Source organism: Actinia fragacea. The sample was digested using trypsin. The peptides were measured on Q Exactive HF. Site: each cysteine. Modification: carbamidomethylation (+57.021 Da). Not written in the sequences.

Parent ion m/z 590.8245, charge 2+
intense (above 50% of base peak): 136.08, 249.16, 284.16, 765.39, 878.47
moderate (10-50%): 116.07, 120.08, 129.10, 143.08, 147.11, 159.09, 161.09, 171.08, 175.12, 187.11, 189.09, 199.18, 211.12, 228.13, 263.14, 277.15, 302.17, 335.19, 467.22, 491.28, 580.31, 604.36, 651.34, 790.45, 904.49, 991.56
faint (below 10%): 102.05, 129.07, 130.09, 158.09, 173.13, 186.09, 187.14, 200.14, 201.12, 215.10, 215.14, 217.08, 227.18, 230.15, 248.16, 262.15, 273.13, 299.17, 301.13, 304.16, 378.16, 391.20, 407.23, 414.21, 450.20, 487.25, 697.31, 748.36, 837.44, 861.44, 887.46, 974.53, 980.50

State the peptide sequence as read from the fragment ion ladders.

A precursor at m/z 590.8245 with charge 2+ means a neutral mass of 1179.634 Da.

y-ion series, C-terminus onward, starting at 19.018 (water plus a proton):
y1 147.11: +128.09 = K
y2 248.16: +101.05 = T
y3 335.19: +87.03 = S
y? 491.28: +156.09 = a gap, perhaps R, or G + V
y? 604.36: +113.08 = L/I
y? 790.45: +186.09 = W
y? 904.49: +114.04 = N
Step from the final y ion to the whole peptide (MH+): 276.15 = a gap, perhaps L/I + Y

The b ions, taken from the N-terminus, build up from a proton (1.007):
b2 277.15: +276.14 = a gap, perhaps L/I + Y
b3 391.20: +114.05 = N

Combined: <276.14>NWL<156.09>STK. These steps give only the mass of each gap. L stands for leucine or isoleucine, which have the same mass.

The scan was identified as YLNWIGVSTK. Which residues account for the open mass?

YL accounts for the 276.14 gap (calc. 276.147).
GV accounts for the 156.09 gap (calc. 156.090).
Its calculated mass is 1179.629 Da, and the precursor gives 1179.634.

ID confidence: near certain
Marked peaks: 147.11: y1, 248.16: y2, 335.19: y3, 491.28: y5, 604.36: y6, 790.45: y7, 904.49: y8, 277.15: b2, 391.20: b3, 129.10: y1-H2O, 130.09: y1-NH3, 230.15: y2-H2O, 887.46: y8-NH3, 249.16: a2, 414.21: internal-LNW, 136.08: imm Y, 159.09: imm W